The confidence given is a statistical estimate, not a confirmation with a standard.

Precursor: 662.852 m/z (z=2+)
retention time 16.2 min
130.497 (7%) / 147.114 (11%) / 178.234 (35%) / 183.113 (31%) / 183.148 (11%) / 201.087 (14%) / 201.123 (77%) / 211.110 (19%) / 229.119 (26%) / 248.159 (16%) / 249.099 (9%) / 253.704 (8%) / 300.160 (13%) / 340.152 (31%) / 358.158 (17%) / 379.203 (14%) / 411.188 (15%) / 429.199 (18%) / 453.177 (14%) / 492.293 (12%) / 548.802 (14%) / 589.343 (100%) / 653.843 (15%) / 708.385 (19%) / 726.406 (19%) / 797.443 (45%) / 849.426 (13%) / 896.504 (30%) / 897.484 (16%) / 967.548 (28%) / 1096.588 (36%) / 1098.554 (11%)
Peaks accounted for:
147.114	y1
201.087	internal EA
201.123	a2
211.110	b2-H2O
229.119	b2
248.159	y2
340.152	b3-H2O
358.158	b3
379.203	y3
411.188	b4-H2O
429.199	b4
492.293	y4
548.802	y10^2+
589.343	y5
653.843	precursor-H2O^2+
708.385	y6-H2O
726.406	y6
797.443	y7
896.504	y8
967.548	y9
1096.588	y10
Proposed peptide: EVEAVAHPIMTK
Confidence: 99%
Molecular formula: C58H97N15O18S

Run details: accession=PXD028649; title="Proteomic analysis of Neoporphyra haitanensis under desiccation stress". Source organism: Pyropia haitanensis. Conditions of this sample: material: thalli; treatment: hydrated (control). The protein sample was treated with trypsin for digestion. Spectra were recorded on Orbitrap Fusion Lumos using HCD fragmentation.